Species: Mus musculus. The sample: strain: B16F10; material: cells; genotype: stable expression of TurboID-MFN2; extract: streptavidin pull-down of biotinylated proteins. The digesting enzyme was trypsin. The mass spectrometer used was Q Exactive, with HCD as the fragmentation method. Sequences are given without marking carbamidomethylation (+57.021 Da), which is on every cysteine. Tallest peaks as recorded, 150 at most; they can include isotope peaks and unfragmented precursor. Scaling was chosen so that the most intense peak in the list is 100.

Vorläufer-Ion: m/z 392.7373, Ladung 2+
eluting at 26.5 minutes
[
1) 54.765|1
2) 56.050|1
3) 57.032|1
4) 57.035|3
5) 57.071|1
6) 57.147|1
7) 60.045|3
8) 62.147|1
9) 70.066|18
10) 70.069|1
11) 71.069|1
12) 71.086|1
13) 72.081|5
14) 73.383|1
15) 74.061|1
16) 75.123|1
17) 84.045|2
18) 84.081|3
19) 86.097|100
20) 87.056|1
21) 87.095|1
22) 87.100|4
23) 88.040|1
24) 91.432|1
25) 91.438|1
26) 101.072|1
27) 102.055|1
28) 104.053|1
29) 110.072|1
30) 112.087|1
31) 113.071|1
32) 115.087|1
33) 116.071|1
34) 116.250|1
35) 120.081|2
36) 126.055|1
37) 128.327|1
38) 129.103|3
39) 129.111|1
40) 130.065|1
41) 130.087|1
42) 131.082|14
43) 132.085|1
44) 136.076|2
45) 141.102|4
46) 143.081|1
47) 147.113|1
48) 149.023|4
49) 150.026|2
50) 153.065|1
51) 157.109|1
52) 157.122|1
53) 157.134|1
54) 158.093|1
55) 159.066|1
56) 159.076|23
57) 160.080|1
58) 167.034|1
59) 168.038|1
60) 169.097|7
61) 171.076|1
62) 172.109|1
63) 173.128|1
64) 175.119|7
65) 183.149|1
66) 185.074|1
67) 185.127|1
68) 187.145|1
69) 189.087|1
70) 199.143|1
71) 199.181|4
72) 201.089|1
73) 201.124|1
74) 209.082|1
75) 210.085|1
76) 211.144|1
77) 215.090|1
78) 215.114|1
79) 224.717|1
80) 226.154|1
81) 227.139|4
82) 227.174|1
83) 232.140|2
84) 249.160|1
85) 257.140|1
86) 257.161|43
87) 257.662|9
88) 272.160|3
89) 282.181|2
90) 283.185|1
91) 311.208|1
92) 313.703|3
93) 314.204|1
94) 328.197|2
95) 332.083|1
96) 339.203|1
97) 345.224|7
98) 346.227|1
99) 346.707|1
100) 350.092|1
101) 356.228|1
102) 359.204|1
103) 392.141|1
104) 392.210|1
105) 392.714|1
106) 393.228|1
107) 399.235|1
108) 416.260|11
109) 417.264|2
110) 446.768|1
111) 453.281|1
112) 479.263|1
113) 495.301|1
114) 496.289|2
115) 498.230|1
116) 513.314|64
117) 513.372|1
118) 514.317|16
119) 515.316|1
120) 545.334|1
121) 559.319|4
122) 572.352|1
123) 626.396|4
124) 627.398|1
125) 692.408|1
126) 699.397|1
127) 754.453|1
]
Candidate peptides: {"SALPALGR": "very high"}
PTMs: none
Molecular formula: C34H61N11O10
Calculated mass: 783.4603 Da
Matched intensity: 82%
Protein match: RNA cytidine acetyltransferase (Nat10, Q8K224)
Neutral mass: 783.460 Da
Stretches of unproven order: S1-A2
Peaks accounted for:
86.097  imm(L/I)
513.314  y5
257.161  y5++
159.076  b2
70.066  imm(P)
514.317  y5 isotope
131.082  a2
416.260  y4
257.662  y5++ isotope
169.097  int. PA
175.119  y1
345.224  y3
141.102  int. PA-CO
626.396  y6
87.100  imm(L/I) isotope
272.160  b3
60.045  a1
313.703  y6++
496.289  y5-NH3
232.140  y2
282.181  int. ALP
417.264  y4 isotope
328.197  y3-NH3
157.134  int. AL-CO
158.093  y1-NH3
215.114  y2-NH3
183.149  int. LP-CO
346.227  y3 isotope
112.087  imm(R-NH3)
160.080  b2 isotope
71.069  imm(P) isotope
627.398  y6 isotope
211.144  int. LP
314.204  y6++ isotope
339.203  int. PALG
185.127  int. AL
132.085  a2 isotope
157.109  y1-H2O
515.316  y5 2nd isotope
399.235  y4-NH3
283.185  int. ALP isotope